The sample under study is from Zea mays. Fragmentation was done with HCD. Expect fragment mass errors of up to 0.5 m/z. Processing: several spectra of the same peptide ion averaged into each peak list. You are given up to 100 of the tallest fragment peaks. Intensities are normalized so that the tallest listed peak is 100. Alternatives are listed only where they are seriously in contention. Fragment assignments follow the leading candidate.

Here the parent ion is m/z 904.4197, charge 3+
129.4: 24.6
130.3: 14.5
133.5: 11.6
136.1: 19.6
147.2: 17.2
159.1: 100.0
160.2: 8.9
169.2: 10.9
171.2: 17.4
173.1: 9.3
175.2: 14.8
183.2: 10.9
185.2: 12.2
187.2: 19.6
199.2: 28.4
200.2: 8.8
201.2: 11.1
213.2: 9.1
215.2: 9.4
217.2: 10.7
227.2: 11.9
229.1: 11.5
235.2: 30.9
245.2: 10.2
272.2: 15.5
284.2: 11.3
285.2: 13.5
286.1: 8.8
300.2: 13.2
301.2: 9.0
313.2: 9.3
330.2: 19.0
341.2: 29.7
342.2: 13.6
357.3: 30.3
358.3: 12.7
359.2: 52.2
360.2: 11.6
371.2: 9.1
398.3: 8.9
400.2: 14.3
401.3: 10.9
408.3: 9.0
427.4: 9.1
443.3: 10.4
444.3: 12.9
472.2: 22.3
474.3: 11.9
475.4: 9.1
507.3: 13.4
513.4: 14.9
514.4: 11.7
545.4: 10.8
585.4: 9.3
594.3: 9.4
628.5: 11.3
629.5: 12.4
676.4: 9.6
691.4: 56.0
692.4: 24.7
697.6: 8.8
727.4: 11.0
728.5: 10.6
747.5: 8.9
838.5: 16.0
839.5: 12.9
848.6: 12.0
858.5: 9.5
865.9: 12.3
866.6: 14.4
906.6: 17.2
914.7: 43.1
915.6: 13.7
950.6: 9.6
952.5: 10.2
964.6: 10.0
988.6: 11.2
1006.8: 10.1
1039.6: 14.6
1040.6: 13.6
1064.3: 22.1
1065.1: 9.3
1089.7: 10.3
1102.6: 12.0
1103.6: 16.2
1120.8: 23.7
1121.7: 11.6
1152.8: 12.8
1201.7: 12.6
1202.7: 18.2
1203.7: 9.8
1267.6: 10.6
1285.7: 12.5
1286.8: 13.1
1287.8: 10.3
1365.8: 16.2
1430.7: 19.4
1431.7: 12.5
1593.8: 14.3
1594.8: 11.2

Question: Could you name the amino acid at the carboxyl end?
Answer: K (lysine).

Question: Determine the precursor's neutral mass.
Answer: A neutral mass of 2710.237 Da follows from (m/z − 1.00728) × 3.

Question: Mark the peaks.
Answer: y1 +K = 147.2, y4 +C[+57.0215]EA = 507.3, y5 +S = 594.3, y6 +P = 691.4, y7 +F = 838.5, y8 +N = 952.5, y9 +S = 1039.6, y11 +DL = 1267.6, y12 +Y = 1430.7, y13 +Y = 1593.8, y14++ +H = 865.9, y15++ +P = 914.7, y17++ +IA = 1006.8, y18++ +D = 1064.3, y19++ +I = 1120.8, b2 +GD = 173.1, b3 +W = 359.2, b4 +L = 472.2, b5 +I = 585.4, y2-NH3 = 201.2, y3-NH3 = 330.2, b3-H2O = 341.2, a4 = 444.3, imm Y = 136.1, imm W = 159.1, b3 isotope = 360.2, y6 isotope = 692.4, y12 isotope = 1431.7, y13 isotope = 1594.8

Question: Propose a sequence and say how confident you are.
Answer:
* GDWLIDIAPHYYDLSNFPSC[+57.0215]EAK	0.99

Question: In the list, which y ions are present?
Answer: y1, y4, y5, y6, y7, y8, y9, y11, y12, y13, y14, y15, y17, y18 and y19.